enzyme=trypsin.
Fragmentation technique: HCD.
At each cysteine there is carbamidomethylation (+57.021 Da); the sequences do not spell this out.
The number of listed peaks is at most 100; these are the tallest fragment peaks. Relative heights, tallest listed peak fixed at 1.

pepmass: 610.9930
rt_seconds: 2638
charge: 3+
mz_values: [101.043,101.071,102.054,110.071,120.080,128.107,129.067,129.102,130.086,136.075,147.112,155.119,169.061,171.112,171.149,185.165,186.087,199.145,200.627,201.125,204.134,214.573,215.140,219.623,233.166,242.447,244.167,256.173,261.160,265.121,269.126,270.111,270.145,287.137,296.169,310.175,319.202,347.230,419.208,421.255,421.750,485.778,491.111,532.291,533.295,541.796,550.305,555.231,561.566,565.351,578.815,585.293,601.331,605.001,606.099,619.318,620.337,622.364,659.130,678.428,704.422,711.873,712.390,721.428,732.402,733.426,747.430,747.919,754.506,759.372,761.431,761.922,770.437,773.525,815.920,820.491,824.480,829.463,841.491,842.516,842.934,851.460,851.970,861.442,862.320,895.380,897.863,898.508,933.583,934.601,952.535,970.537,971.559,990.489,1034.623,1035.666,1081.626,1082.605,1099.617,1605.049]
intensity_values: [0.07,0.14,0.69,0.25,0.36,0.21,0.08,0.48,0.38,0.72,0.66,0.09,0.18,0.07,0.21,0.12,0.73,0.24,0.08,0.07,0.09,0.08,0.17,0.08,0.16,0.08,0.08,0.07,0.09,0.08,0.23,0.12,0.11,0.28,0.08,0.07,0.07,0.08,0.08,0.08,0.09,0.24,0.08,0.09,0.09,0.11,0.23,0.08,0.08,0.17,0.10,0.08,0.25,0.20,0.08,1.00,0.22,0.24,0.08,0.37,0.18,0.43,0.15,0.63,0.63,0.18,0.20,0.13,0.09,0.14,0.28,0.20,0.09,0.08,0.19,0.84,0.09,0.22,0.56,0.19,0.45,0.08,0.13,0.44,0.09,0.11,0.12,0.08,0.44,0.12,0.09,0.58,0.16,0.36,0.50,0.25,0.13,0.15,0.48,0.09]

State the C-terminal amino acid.
Lysine (K).

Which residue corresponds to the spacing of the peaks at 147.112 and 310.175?
A difference of 163.063 is observed; it matches tyrosine (Y), residue mass 163.063.

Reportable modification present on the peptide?
Nope.

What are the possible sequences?
FRDLSIEEYIRVYK
Posterior probability: 99%
Other contenders: nothing close

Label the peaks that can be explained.
Imm-E: 102.054
Imm-F: 120.080
y1-H2O: 129.102
y1-NH3: 130.086
Imm-Y: 136.075
y1: 147.112
y2: 310.175
b3: 419.208
y6++: 421.255
y7++: 485.778
b4: 532.291
y4: 565.351
prec-H2O+++: 605.001
b5: 619.318
y5: 678.428
b11++: 711.873
b6: 732.402
y6: 841.491
b13++: 842.934
b7: 861.442
y7-H2O: 952.535
y7: 970.537
b8: 990.489

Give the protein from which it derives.
Probable arginine--tRNA ligase, mitochondrial (RARS2, Q5T160), residues 244 to 257.

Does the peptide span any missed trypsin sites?
Cleavage did not occur after R2 and R11; the total is 2.